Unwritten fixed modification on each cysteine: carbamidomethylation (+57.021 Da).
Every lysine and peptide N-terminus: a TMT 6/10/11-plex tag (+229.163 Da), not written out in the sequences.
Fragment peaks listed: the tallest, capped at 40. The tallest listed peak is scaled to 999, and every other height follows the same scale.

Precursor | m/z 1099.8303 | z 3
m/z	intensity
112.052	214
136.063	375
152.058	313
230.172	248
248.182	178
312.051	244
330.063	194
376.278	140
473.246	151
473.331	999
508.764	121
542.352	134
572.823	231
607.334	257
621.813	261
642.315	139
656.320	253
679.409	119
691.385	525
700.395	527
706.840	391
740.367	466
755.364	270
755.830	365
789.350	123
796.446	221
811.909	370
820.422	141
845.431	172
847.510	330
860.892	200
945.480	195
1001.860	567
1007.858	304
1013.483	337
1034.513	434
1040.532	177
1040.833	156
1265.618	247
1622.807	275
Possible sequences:
  ARQDS(+79.97)QGEEAEPLPAS(+79.97)PEAPAHS(+79.97)PK 0.85
  something unlisted 0.15
PTMs: phosphorylation on S5, phosphorylation on S16 and phosphorylation on S23 | Mass error: +4.0 ppm | Explained intensity: 57% | Order taken from the database: A1-D4, S5-E11, P12-L13, P14-S16, P17-E18, P20-S23
Fragment matches:
230.172	cleaved tag
376.278	y1
473.246	y6²⁺
473.331	y2
508.764	y7²⁺
542.352	y3-H3PO4
572.823	y9-H3PO4²⁺
621.813	y9²⁺
642.315	b10-H3PO4²⁺
656.320	y10-H3PO4²⁺
679.409	y4-H3PO4
700.395	b4
706.840	b11-H3PO4²⁺
740.367	y12-H3PO4²⁺
755.364	b12-H3PO4²⁺
755.830	b11²⁺
789.350	y12²⁺
811.909	b13-H3PO4²⁺
845.431	y14-H3PO4²⁺
847.510	y6-H3PO4
860.892	b13²⁺
945.480	y6
1622.807	b13-H3PO4

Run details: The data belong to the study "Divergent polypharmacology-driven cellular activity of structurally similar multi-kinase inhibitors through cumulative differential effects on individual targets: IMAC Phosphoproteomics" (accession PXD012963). Sample origin: Homo sapiens. Recorded for this sample: strain: NCI-H1155; material: cells; health: lung cancer cell line; dose: 1 µM; time: 3 h; extract: IMAC phosphopeptide enrichment; tmt channels: DMSO vehicle, foretinib, cabozantinib (duplicates each). The digesting enzyme was trypsin. Acquisition was done on Q Exactive.